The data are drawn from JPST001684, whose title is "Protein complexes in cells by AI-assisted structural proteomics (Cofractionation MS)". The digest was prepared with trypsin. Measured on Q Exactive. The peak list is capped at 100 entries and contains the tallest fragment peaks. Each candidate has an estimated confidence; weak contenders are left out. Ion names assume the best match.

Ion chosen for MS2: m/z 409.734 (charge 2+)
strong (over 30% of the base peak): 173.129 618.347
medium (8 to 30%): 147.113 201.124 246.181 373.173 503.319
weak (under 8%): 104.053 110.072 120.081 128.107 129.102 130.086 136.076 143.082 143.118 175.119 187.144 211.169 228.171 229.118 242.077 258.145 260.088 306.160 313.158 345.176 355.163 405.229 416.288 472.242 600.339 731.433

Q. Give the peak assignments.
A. 147.113 (y1), 246.181 (y2), 416.288 (y4), 503.319 (y5), 618.347 (y6), 731.433 (y7), 201.124 (b2), 129.102 (y1-18), 130.086 (y1-17), 228.171 (y2-18), 600.339 (y6-18), 173.129 (a2), 229.118 (int LN[Deamidated]), 242.077 (int N[Deamidated]SG-18), 258.145 (int SGI), 260.088 (int N[Deamidated]SG), 373.173 (int LN[Deamidated]SG)

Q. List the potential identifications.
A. SLN[Deamidated]SGIVK, 0.99

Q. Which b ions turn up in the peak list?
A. b2.